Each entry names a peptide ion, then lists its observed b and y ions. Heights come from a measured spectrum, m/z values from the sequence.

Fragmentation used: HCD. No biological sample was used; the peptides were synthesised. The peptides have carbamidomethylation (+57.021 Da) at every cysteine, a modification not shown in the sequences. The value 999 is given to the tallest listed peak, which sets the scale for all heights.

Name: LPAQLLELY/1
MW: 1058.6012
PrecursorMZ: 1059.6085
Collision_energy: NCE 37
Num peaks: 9
182.081 29 y1
211.144 169 b2
282.181 163 b3
295.165 39 y2
410.240 999 b4
523.324 265 b5
537.292 4 y4
636.408 30 b6
765.451 25 b7

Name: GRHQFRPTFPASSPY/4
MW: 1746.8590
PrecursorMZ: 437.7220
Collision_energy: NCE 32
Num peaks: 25
176.098 4 b3^2+
182.081 54 y1
214.130 21 b2
240.127 6 b4^2+
279.134 433 y2
293.828 1 b7^3+
313.662 1 b5^2+
327.511 13 b8^3+
351.189 11 b3
366.166 11 y3
376.533 67 b9^3+
391.712 22 b6^2+
408.884 14 b10^3+
432.563 12 b11^3+
440.238 1 b7^2+
461.574 9 b12^3+
479.247 6 b4
490.762 117 b8^2+
564.286 999 y14^3+
564.297 999 b9^2+
612.823 25 b10^2+
648.341 221 b11^2+
691.857 120 b12^2+
735.373 8 b13^2+
782.417 3 b6

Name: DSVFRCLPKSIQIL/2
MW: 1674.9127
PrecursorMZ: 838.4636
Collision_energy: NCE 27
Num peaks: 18
132.102 129 y1
203.066 30 b2
245.186 100 y2
302.135 184 b3
373.245 105 y3
595.803 94 b10^2+
605.304 77 b5
652.345 172 b11^2+
716.374 323 b12^2+
765.335 42 b6
772.916 630 b13^2+
780.950 240 y13^2+
798.508 177 y7
878.419 999 b7
975.472 64 b8
1103.567 215 b9
1190.599 70 b10
1303.683 116 b11

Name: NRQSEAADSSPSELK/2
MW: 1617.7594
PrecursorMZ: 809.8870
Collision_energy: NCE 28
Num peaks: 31
147.113 384 y1
260.197 640 y2
271.151 98 b2
389.239 67 y3
436.696 81 b8^2+
476.271 51 y4
480.212 52 b9^2+
486.242 42 b4
523.729 36 b10^2+
573.324 604 y5
615.284 188 b5
615.771 41 b12^2+
660.356 108 y6
680.292 126 b13^2+
686.322 140 b6
736.834 91 b14^2+
747.388 771 y7
752.866 30 y14^2+
757.359 250 b7
862.415 153 y8
872.386 999 b8
933.452 115 y9
959.418 209 b9
1004.490 146 y10
1046.450 898 b10
1133.532 45 y11
1220.564 58 y12
1230.535 89 b12
1348.623 108 y13
1359.577 795 b13
1472.661 383 b14

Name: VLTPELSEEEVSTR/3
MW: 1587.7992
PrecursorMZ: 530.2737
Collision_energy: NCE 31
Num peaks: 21
175.119 109 y1
182.103 13 y3^2+
213.160 32 b2
231.637 55 y4^2+
276.167 143 y2
296.158 8 y5^2+
314.207 11 b3
360.680 7 y6^2+
363.199 999 y3
462.267 775 y4
540.303 13 b5
591.310 552 y5
638.307 6 y11^2+
653.387 6 b6
688.831 10 y12^2+
720.352 295 y6
849.395 57 y7
869.461 6 b8
936.427 24 y8
998.504 7 b9
1049.511 7 y9

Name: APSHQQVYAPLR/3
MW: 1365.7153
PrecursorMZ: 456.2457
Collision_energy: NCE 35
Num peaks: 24
169.097 90 b2
175.119 307 y1
193.132 133 y3^2+
228.650 12 y4^2+
256.129 6 b3
261.127 19 b5^2+
288.203 62 y2
310.182 16 y5^2+
374.690 45 b7^2+
385.256 734 y3
393.188 35 b4
456.222 71 b8^2+
456.293 797 y4
521.247 78 b5
556.304 103 y9^2+
599.820 61 y10^2+
619.356 999 y5
648.346 74 y11^2+
649.305 202 b6
718.425 153 y6
748.374 118 b7
846.483 87 y7
911.437 22 b8
974.542 101 y8

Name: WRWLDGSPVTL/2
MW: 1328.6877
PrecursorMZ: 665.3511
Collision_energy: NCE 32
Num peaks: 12
132.102 224 y1
233.150 927 y2
343.188 68 b2
429.271 109 y4
451.219 53 b7^2+
499.746 127 b8^2+
599.804 121 b10^2+
757.378 323 b5
814.399 99 b6
901.432 999 b7
1097.553 725 b9
1198.600 91 b10

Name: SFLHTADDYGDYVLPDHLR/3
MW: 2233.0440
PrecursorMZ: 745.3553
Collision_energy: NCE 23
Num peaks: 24
175.119 24 y1
213.135 13 y3^2+
235.108 31 b2
319.174 220 y5^2+
375.716 191 y6^2+
425.262 100 y3
485.251 26 b4
586.298 66 b5
611.754 131 b11^2+
637.342 999 y5
657.336 21 b6
674.338 21 y11^2+
693.286 185 b12^2+
742.820 170 b13^2+
750.426 446 y6
799.362 29 b14^2+
824.884 79 y14^2+
849.494 196 y7
875.408 70 y15^2+
887.389 75 b8
943.937 25 y16^2+
1222.501 166 b11
1385.564 72 b12
1484.633 60 b13

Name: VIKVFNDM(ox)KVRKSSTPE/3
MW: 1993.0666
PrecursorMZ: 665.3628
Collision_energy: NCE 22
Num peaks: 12
148.060 727 y1
213.160 262 b2
245.113 510 y2
341.255 109 b3
440.323 255 b4
589.814 127 y10^2+
704.348 116 y12^2+
777.883 593 y13^2+
816.461 67 b7
827.417 716 y14^2+
875.488 309 b15^2+
891.464 999 y15^2+

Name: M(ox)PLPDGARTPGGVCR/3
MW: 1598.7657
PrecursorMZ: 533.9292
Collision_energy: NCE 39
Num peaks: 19
175.119 170 y1
245.095 159 b2
246.123 11 y4^2+
323.160 33 y6^2+
335.150 20 y2
358.180 129 b3
373.684 9 y7^2+
434.218 21 y3
451.735 9 y8^2+
455.232 21 b4
491.239 22 y4
515.764 863 y10^2+
548.261 52 y5
573.278 169 y11^2+
621.804 999 y12^2+
645.314 238 y6
678.346 143 y13^2+
726.872 131 y14^2+
746.361 97 y7

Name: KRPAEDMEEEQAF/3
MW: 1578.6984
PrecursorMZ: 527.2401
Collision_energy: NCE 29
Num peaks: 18
166.086 999 y1
237.123 265 y2
285.203 38 b2
349.185 10 b6^2+
365.182 7 y3
414.705 48 b7^2+
453.293 8 b4
479.227 118 b8^2+
543.748 299 b9^2+
582.336 19 b5
608.269 410 b10^2+
672.298 626 b11^2+
697.363 42 b6
707.817 427 b12^2+
828.403 25 b7
957.446 48 b8
1086.488 37 b9
1215.531 29 b10

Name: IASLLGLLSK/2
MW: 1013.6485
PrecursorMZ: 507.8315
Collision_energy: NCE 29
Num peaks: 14
147.113 84 y1
185.128 406 b2
234.145 84 y2
272.160 155 b3
347.229 59 y3
385.245 58 b4
460.313 19 y4
498.329 18 b5
517.334 288 y5
630.419 335 y6
668.434 18 b7
743.503 122 y7
830.535 999 y8
901.572 421 y9

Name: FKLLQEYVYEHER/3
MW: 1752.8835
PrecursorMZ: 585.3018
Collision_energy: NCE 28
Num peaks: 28
175.119 74 y1
221.114 36 y3^2+
276.171 336 b2
285.635 22 y4^2+
304.162 78 y2
367.167 257 y5^2+
380.224 65 b6^2+
389.255 188 b3
416.701 99 y6^2+
441.220 195 y3
461.755 20 b7^2+
498.233 104 y7^2+
502.339 26 b4
511.289 29 b8^2+
562.754 30 y8^2+
570.263 301 y4
626.783 244 y9^2+
683.325 474 y10^2+
733.326 896 y5
739.867 999 y11^2+
759.440 191 b6
803.915 83 y12^2+
832.395 270 y6
922.503 221 b7
995.458 225 y7
1021.572 115 b8
1124.501 153 y8
1252.559 74 y9

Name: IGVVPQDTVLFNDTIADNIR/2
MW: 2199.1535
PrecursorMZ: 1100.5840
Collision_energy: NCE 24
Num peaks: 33
171.113 9 b2
175.119 19 y1
270.181 201 b3
288.203 8 y2
369.250 107 b4
402.246 26 y3
466.302 9 b5
517.273 24 y4
588.310 56 y5
594.361 13 b6
701.394 17 y6
709.388 20 b7
802.442 33 y7
810.436 24 b8
909.504 51 b9
916.463 999 y16^2+
965.997 107 y17^2+
1015.531 4 y18^2+
1022.588 32 b10
1031.512 72 y9
1044.042 8 y19^2+
1169.656 22 b11
1178.580 96 y10
1283.699 5 b12
1291.664 130 y11
1390.733 34 y12
1398.726 5 b13
1491.780 33 y13
1499.774 5 b14
1606.807 33 y14
1612.858 7 b15
1734.866 12 y15
1831.918 149 y16